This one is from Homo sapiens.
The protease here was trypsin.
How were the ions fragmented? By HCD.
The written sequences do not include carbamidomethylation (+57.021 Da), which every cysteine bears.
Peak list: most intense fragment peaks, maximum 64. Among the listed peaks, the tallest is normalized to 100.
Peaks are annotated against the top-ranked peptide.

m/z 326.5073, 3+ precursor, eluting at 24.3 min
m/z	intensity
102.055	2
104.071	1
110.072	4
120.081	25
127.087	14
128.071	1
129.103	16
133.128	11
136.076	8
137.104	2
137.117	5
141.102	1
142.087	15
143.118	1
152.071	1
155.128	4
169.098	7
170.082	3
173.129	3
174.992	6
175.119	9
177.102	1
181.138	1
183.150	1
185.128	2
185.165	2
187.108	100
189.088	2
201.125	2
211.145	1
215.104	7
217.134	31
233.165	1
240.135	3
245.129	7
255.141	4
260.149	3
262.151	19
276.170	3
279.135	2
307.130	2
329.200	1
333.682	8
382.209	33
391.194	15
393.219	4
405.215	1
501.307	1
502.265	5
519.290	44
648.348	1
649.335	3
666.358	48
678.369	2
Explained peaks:
- a2, 187.11
- y5, 666.36
- y4, 519.29
- y6 2+, 382.21
- int PF-CO, 217.13
- imm(F), 120.08
- y2, 262.15
- y3, 391.19
- y1, 175.12
- y5 2+, 333.68
- int PF, 245.13
- b2, 215.10
- y4-NH3, 502.27
- y6 3+, 255.14
- y4 2+, 260.15
- int FK, 276.17
- y5-NH3, 649.34
- imm(E), 102.06
- y5-H2O, 648.35
- int FKE, 405.22
Putative IDs:
* DVPFKESR: near certain, 99%
Calculated monoisotopic mass: 976.4978 Da
Mass error: +2.3 ppm
Explained intensity: 73%
Backbone bonds with an ion: 6 of 7
Species: Homo sapiens
Observed mass: 976.500 Da
Order taken from the database: D1-V2